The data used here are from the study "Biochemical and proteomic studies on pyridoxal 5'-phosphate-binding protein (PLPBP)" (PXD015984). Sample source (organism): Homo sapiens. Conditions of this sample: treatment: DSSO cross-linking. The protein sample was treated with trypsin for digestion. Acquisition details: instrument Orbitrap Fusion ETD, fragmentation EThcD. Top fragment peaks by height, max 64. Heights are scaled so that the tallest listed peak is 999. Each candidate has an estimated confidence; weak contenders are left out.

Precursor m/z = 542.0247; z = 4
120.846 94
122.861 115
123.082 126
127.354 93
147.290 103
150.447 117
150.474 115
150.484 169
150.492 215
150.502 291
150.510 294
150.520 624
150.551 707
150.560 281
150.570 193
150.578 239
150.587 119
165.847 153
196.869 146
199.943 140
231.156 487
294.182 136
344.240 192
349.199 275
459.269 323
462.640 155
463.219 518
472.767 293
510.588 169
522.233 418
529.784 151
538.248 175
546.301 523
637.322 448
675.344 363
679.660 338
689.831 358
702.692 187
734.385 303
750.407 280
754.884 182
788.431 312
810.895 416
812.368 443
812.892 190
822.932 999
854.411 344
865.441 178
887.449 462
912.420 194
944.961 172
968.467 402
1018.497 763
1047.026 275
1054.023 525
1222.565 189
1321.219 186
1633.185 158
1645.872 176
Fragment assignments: c2 (231.16) | y2 (294.18) | c3 (344.24) | c4 (459.27) | c8^2+ (472.77) | z4 (522.23) | c9^2+ (529.78) | y4 (538.25) | c5 (546.30) | y5 (637.32) | c6 (675.34) | z11^2+ (689.83) | z6 (734.39) | y6 (750.41) | c7 (788.43) | z13^2+ (810.90) | c14^2+ (822.93) | z14^2+ (854.41) | y7 (865.44) | c15^2+ (887.45) | c16^2+ (944.96) | z16^2+ (968.47) | c17^2+ (1018.50) | z10 (1222.57)
Peptide candidates: {"GRLDSELRNMQDLVEDFK": "near certain"}
Formula: C91H149N27O32S | Precursor mass error: +5.3 ppm | Matched intensity: 51% | Cleavages seen: 15 of 17 | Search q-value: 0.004 | Species: Homo sapiens | Residues the ladder does not order: G1-R2, M10-Q11